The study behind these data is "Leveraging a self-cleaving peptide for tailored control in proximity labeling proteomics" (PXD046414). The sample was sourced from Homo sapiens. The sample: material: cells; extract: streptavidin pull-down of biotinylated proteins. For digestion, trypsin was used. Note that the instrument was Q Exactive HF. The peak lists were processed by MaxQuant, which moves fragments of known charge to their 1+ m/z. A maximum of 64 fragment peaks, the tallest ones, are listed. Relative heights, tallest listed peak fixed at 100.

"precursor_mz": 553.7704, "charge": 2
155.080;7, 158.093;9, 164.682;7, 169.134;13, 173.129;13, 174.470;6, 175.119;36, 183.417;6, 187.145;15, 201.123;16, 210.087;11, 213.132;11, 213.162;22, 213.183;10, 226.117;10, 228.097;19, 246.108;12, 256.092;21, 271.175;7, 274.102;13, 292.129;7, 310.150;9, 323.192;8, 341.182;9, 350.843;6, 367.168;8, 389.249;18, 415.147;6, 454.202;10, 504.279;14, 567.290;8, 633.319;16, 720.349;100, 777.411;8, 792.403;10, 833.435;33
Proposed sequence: DGTISEDTIR
Match confidence: near certain, 99%
Molecular formula: C44H75N13O20 | Precursor error: +1.0 ppm | Explained intensity: 58% | Backbone bonds with an ion: 6 of 9 | Protein match: Tumor susceptibility gene 101 protein (TSG101, Q99816) | Precursor neutral mass: 1105.526 Da | Stretches of unproven order: D1-T3, T8-I9
Interpreted peaks:
155.080;7 (?), 158.093;9 (y1-NH3+), 164.682;7 (?), 169.134;13 (?), 173.129;13 (int. IS-CO), 174.470;6 (?), 175.119;36 (y1+), 183.417;6 (?), 187.145;15 (?), 201.123;16 (int. IS), 210.087;11 (?), 213.132;11 (?), 213.162;22 (?), 213.183;10 (?), 226.117;10 (?), 228.097;19 (?), 246.108;12 (a3+), 256.092;21 (b3-H2O+), 271.175;7 (y2-NH3+), 274.102;13 (b3+), 292.129;7 (?), 310.150;9 (?), 323.192;8 (?), 341.182;9 (?), 350.843;6 (?), 367.168;8 (?), 389.249;18 (y3+), 415.147;6 (?), 454.202;10 (?), 504.279;14 (y4+), 567.290;8 (?), 633.319;16 (y5+), 720.349;100 (y6+), 777.411;8 (?), 792.403;10 (?), 833.435;33 (y7+)